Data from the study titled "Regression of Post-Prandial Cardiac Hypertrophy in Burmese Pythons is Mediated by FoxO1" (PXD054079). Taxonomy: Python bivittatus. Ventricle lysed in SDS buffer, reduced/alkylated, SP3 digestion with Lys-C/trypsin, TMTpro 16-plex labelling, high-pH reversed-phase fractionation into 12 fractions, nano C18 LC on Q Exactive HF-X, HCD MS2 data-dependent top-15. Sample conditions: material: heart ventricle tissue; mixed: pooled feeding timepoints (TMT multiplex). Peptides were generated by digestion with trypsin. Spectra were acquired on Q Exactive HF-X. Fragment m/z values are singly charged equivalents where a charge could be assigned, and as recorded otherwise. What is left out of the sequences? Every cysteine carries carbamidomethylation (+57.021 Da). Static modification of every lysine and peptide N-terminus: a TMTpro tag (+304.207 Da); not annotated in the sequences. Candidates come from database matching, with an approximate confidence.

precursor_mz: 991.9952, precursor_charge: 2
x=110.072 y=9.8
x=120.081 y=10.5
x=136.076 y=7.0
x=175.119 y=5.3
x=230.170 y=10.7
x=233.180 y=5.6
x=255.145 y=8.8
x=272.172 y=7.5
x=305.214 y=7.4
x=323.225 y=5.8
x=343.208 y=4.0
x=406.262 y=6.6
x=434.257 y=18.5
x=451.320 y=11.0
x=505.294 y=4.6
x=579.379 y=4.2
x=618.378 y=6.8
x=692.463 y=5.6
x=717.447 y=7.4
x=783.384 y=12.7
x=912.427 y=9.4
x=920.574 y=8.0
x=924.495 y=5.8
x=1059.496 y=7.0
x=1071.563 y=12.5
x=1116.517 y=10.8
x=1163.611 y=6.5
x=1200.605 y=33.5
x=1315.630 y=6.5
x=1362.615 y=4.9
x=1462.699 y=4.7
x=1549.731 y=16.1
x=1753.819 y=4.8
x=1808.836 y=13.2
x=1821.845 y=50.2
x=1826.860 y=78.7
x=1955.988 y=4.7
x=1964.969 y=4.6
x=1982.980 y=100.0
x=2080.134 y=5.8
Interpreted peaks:
- 120.081: imm(F)
- 136.076: imm(Y)
- 175.119: y1
- 255.145: y2-NH3
- 272.172: y2
- 305.214: intact tag
- 343.208: y3
- 406.262: a1
- 434.257: b1
- 783.384: b4
- 912.427: b5
- 924.495: y8
- 1059.496: b6
- 1071.563: y9
- 1116.517: b7
- 1200.605: y10
- 1315.630: y11
- 1362.615: b9-H2O
- 1462.699: y12
- 1549.731: y13
- 1982.980: prec
Candidate: ESFDEFGYTFLAPR
Est. probability: 99%
Error: +0.6 ppm
Matched intensity: 55%
Bonds covered: 10 of 13
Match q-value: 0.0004
Taxon: Python bivittatus
Neutral mass: 1981.976 Da